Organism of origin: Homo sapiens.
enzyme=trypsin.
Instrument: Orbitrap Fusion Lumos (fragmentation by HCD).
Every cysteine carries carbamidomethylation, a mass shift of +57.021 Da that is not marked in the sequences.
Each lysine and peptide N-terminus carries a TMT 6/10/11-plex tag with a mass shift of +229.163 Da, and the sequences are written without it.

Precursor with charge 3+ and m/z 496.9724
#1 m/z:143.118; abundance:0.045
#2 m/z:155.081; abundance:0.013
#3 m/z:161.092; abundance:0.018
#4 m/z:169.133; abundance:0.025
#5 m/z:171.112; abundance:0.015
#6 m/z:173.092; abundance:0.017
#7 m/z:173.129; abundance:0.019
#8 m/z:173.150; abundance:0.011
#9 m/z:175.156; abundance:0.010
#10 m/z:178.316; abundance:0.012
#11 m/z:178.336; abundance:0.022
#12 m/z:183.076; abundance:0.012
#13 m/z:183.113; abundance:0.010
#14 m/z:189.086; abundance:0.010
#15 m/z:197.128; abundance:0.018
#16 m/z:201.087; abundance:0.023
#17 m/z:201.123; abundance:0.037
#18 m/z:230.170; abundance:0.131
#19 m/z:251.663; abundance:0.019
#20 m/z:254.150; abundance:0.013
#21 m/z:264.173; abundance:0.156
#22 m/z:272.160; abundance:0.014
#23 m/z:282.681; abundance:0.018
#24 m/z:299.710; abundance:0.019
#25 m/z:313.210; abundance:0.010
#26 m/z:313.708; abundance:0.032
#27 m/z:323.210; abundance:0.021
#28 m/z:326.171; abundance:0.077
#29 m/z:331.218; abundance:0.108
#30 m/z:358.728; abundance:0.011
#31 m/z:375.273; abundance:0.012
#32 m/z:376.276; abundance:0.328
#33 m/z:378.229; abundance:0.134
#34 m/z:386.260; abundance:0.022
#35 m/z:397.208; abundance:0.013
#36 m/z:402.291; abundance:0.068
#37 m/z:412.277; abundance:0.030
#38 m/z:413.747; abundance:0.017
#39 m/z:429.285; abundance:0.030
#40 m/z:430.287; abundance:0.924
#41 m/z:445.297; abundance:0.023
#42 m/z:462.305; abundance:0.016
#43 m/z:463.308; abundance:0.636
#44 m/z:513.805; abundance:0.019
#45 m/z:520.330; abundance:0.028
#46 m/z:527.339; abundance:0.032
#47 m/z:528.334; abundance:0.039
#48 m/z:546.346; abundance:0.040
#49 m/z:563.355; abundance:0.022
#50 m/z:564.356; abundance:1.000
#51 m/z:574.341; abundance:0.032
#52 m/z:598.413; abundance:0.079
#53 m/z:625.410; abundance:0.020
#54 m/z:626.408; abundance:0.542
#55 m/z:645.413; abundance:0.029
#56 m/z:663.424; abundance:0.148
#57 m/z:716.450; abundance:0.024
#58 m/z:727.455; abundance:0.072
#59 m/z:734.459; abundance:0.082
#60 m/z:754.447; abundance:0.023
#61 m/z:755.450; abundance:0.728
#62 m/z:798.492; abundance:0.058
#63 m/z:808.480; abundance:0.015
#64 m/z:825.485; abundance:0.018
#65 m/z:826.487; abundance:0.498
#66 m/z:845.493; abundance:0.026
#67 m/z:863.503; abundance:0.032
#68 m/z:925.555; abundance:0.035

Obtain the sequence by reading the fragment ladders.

The 3+ precursor ion, m/z 496.9724, has neutral mass 1487.895 Da.

The y ions, taken from the C-terminus, build up from water plus a proton (19.018):
y1 376.276: +357.258 = K(+229.16)
y2 463.308: +87.032 = S
y3 564.356: +101.048 = T
y4 663.424: +99.068 = V
y5 734.459: +71.035 = A
y6 863.503: +129.044 = E
From: last y ion; to: whole peptide (MH+); difference: 625.40 = residues not identified by this step

Start at 1.007 (a proton) and follow the b series from the N-terminus:
b1 331.218: +330.211 = T with the terminal +229.16
b2 430.287: +99.069 = V
b3 527.339: +97.052 = P
b4 626.408: +99.069 = V
b5 755.450: +129.042 = E
b6 826.487: +71.037 = A
b7 925.555: +99.068 = V
Last b ion to whole peptide (MH+, less water): 545.34 = residues not identified by this step

With a calculated mass of 1487.896 Da, TVPVEAVTSK is the matched peptide.

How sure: very high, 99%
Marked peaks: 143.12 (internal AV-CO) | 161.09 (internal TS-CO) | 169.13 (internal VP-CO) | 171.11 (internal AV) | 173.09 (internal EA-CO) | 173.13 (internal VT-CO) | 183.08 (internal EA-H2O) | 183.11 (internal VT-H2O) | 189.09 (internal TS) | 197.13 (internal VP) | 201.09 (internal EA) | 201.12 (internal VT) | 230.17 (tag ion) | 254.15 (internal AVT-H2O) | 272.16 (internal AVT) | 282.68 (y3++) | 323.21 (y4-H2O++) | 326.17 (internal PVE) | 331.22 (b1+) | 358.73 (y5-H2O++) | 376.28 (y1+) | 397.21 (internal PVEA) | 402.29 (a2+) | 412.28 (b2-H2O+) | 430.29 (b2+) | 445.30 (y2-H2O+) | 463.31 (y2+) | 527.34 (b3+) | 546.35 (y3-H2O+) | 564.36 (y3+) | 598.41 (a4+) | 626.41 (b4+) | 645.41 (y4-H2O+) | 663.42 (y4+) | 716.45 (y5-H2O+) | 727.46 (a5+) | 734.46 (y5+) | 755.45 (b5+) | 798.49 (a6+) | 808.48 (b6-H2O+) | 826.49 (b6+) | 845.49 (y6-H2O+) | 863.50 (y6+) | 925.56 (b7+)